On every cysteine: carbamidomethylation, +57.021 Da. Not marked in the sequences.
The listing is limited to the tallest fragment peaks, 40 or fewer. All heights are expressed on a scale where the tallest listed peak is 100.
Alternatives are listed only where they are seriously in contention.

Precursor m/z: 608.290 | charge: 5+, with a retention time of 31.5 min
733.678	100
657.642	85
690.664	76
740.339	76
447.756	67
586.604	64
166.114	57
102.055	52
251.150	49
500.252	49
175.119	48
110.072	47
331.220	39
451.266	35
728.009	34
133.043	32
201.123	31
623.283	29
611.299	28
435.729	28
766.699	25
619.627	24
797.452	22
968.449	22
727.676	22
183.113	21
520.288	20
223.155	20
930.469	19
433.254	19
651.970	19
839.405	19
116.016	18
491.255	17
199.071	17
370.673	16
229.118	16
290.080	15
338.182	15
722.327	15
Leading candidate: HLSLCEVEVNVGSRPDMDEHLSSDRR (confidence 99%)
Modified residues: only the fixed ones; Molecular formula: C123H201N41O45S2; Calculated mass: 3036.4142 Da; Backbone bonds with an ion: 15 of 25; Source protein: Uncharacterized protein isoform X1 (LOC106605344, A0A1S3RWS0); Protein positions: 314-339; Protein's organism: Salmo salar; Residues the ladder does not order: H1-L2, G12-D16, M17-D18, H20-D24
Ion assignments: 102.055 imm(E), 110.072 imm(H), 133.043 imm(C(cam)), 166.114 y_2 2+, 175.119 y_1, 183.113 int(LS-H2O), 201.123 int(LS), 223.155 a_2, 229.118 int(EV), 251.150 b_2, 290.080 int(CE), 331.220 y_2, 338.182 b_3, 370.673 b_6 2+, 433.254 b_4-H2O, 435.729 y_7 2+, 451.266 b_4, 500.252 y_8 2+, 586.604 y_15 3+, 611.299 b_5, 619.627 y_16 3+, 623.283 y_10 2+, 657.642 y_17 3+, 690.664 y_18 3+, 722.327 b_6-H2O, 733.678 y_19 3+, 740.339 b_6, 766.699 y_20 3+, 839.405 b_7, 968.449 b_8

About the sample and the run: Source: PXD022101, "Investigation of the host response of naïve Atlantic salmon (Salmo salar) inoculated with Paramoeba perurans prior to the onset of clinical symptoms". Sample species: Salmo salar. The sample: material: blood serum. For digestion, trypsin was used. Fragmentation: HCD; instrument: Q Exactive.